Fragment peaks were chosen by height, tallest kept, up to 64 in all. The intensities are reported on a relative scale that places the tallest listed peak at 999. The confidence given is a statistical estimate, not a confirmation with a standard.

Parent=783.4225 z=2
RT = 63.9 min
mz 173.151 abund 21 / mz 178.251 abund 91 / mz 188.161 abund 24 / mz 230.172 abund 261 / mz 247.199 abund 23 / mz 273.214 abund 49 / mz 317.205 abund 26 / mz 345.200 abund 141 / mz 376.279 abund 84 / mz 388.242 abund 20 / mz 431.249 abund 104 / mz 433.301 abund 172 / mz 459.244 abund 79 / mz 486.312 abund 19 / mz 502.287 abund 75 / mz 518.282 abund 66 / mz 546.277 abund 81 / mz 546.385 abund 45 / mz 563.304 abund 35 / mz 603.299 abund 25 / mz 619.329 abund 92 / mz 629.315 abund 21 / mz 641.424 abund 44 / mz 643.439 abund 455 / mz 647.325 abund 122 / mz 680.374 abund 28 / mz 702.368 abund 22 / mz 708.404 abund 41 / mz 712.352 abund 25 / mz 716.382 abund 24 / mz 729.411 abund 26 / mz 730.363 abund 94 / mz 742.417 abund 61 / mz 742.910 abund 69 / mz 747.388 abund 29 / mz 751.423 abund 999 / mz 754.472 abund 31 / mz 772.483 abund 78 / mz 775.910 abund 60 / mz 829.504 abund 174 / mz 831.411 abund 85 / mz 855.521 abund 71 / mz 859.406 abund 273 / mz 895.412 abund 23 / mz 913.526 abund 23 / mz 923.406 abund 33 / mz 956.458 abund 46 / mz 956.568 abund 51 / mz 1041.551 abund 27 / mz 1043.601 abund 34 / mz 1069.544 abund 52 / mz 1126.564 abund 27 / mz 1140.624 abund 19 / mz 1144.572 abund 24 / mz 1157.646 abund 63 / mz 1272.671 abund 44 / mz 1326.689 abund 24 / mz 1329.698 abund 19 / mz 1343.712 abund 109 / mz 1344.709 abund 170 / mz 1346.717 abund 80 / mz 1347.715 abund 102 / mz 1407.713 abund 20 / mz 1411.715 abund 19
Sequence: [TMT6plex]-DNSTM[Oxidation]EPLGK[TMT6plex], probability 0.99
Mods: a TMT 6/10/11-plex tag on the N-terminus, oxidation on M5 and a TMT 6/10/11-plex tag on K10 | Elemental formula: C60[13C]8H114N14[15N]2O23S | Calculated mass: 1564.8173 Da | Mass error: +8.4 ppm | Share of listed intensity explained: 67% | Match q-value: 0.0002 | Residues the ladder does not order: none
Assignments:
| m/z | ion |
|---|---|
| 376.279 | y1+ |
| 433.301 | y2+ |
| 546.385 | y3+ |
| 643.439 | y4+ |
| 772.483 | y5+ |
| 345.200 | b1+ |
| 459.244 | b2+ |
| 546.277 | b3+ |
| 647.325 | b4+ |
| 923.406 | b6+ |
| 754.472 | y5-H2O+ |
| 855.521 | y6-CH4SO+ |
| 956.568 | y7-CH4SO+ |
| 1043.601 | y8-CH4SO+ |
| 1157.646 | y9-CH4SO+ |
| 629.315 | b4-H2O+ |
| 730.363 | b5-CH4SO+ |
| 859.406 | b6-CH4SO+ |
| 956.458 | b7-CH4SO+ |
| 1069.544 | b8-CH4SO+ |
| 1126.564 | b9-CH4SO+ |
| 317.205 | a1+ |
| 431.249 | a2+ |
| 518.282 | a3+ |
| 619.329 | a4+ |
| 895.412 | a6+ |
| 751.423 | precursor-CH4SO++ |
| 230.172 | cleaved tag |

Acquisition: Origin (species): Desulfitobacterium hafniense DCB-2. Sample conditions: strain: DCB-2; material: cells; extract: OFF-Gel peptide fraction; fraction: 01. For digestion, trypsin was used. Instrument used: Orbitrap Fusion Lumos. Fragmentation used: HCD.